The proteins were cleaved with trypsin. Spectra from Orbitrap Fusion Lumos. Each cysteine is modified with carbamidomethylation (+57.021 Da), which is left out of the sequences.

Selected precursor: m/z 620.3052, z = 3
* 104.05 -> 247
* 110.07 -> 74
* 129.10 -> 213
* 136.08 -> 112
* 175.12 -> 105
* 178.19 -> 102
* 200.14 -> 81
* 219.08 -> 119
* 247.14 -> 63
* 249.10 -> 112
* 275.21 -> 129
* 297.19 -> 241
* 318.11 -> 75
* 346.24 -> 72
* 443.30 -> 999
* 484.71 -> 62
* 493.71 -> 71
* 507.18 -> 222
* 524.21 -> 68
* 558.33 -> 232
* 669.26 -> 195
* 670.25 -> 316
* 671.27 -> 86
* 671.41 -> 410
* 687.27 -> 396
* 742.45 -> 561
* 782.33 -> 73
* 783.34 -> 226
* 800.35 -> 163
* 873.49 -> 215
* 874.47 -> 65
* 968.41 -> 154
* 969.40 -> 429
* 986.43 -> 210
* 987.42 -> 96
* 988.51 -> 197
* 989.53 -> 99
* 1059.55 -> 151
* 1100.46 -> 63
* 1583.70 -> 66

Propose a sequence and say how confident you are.
QHEEYIADMALDPAKK, very high, 99%

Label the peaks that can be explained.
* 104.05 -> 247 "imm. M"
* 110.07 -> 74 "imm. H"
* 129.10 -> 213 "y1-H2O+"
* 136.08 -> 112 "imm. Y"
* 175.12 -> 105 "?"
* 178.19 -> 102 "?"
* 200.14 -> 81 "int(AK)"
* 219.08 -> 119 "?"
* 247.14 -> 63 "?"
* 249.10 -> 112 "b2-NH3+"
* 275.21 -> 129 "y2+"
* 297.19 -> 241 "int(PAK)"
* 318.11 -> 75 "int(ADM)"
* 346.24 -> 72 "y3+"
* 443.30 -> 999 "y4+"
* 484.71 -> 62 "b8-H2O++"
* 493.71 -> 71 "b8++"
* 507.18 -> 222 "b4-NH3+"
* 524.21 -> 68 "b4+"
* 558.33 -> 232 "y5+"
* 669.26 -> 195 "b5-H2O+"
* 670.25 -> 316 "b5-NH3+"
* 671.27 -> 86 "?"
* 671.41 -> 410 "y6+"
* 687.27 -> 396 "b5+"
* 742.45 -> 561 "y7+"
* 782.33 -> 73 "?"
* 783.34 -> 226 "b6-NH3+"
* 800.35 -> 163 "b6+"
* 873.49 -> 215 "y8+"
* 874.47 -> 65 "?"
* 968.41 -> 154 "b8-H2O+"
* 969.40 -> 429 "b8-NH3+"
* 986.43 -> 210 "b8+"
* 987.42 -> 96 "?"
* 988.51 -> 197 "y9+"
* 989.53 -> 99 "?"
* 1059.55 -> 151 "y10+"
* 1100.46 -> 63 "?"
* 1583.70 -> 66 "?"

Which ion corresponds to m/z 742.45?
m/z 742.45, ion y7+, the last 7 residues (ALDPAKK), charge 1+.

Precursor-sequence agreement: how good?
Theoretical m/z 620.3050; mass error +0.4 ppm.